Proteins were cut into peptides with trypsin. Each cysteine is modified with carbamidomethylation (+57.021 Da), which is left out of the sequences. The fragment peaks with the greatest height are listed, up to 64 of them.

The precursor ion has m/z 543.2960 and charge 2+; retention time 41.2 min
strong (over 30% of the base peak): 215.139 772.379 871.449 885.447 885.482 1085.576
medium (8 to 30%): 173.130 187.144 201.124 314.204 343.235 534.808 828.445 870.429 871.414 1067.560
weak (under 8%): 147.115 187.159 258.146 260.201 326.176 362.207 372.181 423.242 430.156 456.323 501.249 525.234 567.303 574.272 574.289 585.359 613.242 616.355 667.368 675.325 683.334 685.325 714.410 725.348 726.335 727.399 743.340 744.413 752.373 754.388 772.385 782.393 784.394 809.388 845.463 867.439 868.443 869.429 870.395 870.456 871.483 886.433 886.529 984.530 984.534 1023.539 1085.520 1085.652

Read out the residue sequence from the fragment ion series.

The precursor appears at m/z 543.2960 with charge 2+; its neutral mass is 1084.577 Da.

y ions, from the C-terminus, starting at water plus a proton (19.018):
y1 147.115: +128.097 = K
y3 343.235: +196.120 = a gap that may be P + V (this step gives no order)
y4 456.323: +113.088 = L/I
y5 585.359: +129.036 = E
y6 714.410: +129.051 = E
y7 828.445: +114.035 = N
y8 885.482: +57.037 = G
y9 984.534: +99.052 = V
From the last y ion to the intact peptide (MH+): 101.05 = T

b series, N-terminal residue first, counted from a proton (1.007):
b2 201.124: +200.117 = a gap that may be L/I + S, or T + V (this step gives no order)
b3 258.146: +57.022 = G
b4 372.181: +114.035 = N

What the steps support is TVGNEEL{196.120}K; they leave the rest open. Read L as L or I.

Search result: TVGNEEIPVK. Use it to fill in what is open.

- PV: calculated 196.121, observed 196.120
Whole peptide: calculated 1084.576 Da, measured 1084.577.

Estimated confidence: 99%
Peak annotations:
mz,ion
147.115,y1+
173.130,a2+
201.124,b2+
258.146,b3+
343.235,y3+
372.181,b4+
430.156,int(GNEE)
456.323,y4+
585.359,y5+
613.242,b6-NH3+
714.410,y6+
725.348,b7-H2O+
726.335,b7-NH3+
828.445,y7+
868.443,y8-NH3+
885.482,y8+
984.534,y9+